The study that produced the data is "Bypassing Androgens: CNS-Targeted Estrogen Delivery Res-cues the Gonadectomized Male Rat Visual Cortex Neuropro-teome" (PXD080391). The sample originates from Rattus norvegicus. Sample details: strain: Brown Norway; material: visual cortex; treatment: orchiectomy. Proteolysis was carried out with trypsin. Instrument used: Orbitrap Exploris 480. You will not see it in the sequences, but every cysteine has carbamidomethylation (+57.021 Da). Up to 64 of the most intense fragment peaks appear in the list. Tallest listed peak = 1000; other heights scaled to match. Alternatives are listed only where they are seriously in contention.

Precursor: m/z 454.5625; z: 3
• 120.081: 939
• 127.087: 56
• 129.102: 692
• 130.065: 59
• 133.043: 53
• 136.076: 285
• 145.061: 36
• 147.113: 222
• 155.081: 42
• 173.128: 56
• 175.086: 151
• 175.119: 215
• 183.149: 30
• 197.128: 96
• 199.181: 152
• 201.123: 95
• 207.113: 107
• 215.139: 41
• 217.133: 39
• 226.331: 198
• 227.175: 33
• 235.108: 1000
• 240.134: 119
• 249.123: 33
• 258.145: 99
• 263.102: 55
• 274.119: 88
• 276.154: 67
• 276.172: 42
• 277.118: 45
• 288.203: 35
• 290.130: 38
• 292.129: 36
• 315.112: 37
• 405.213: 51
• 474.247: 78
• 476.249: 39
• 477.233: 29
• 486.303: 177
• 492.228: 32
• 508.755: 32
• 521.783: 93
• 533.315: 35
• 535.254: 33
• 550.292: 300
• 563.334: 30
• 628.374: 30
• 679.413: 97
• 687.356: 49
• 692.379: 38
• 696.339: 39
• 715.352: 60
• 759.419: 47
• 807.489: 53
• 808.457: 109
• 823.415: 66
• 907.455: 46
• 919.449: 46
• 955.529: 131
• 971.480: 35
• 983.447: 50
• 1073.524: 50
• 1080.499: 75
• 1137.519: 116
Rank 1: DFGSFEKFKEK, probability 0.99
Mods: none | Calculated monoisotopic mass: 1360.6663 Da | Error: -0.5 ppm | Cleavages seen: 7 of 10 | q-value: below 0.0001 | Protein: Superoxide dismutase [Mn], mitochondrial (Sod2, P07895) | Species: Rattus norvegicus | Order not shown by the fragments: D1-F2, K7-K9
Interpreted peaks: 147.113 = y1 +K | 276.154 = y2 +E | 679.413 = y5 +KFK | 808.457 = y6 +E | 955.529 = y7 +F | 521.783 = y8++ +S | 550.292 = y9++ +G | 263.102 = b2 +DF | 129.102 = y1-H2O | 258.145 = y2-H2O | 535.254 = b9-NH3++ | 235.108 = a2 | 292.129 = a3 | 145.061 = GS internal | 249.123 = FE-CO internal | 276.172 = KF internal | 277.118 = FE internal | 405.213 = FEK internal | 120.081 = immonium F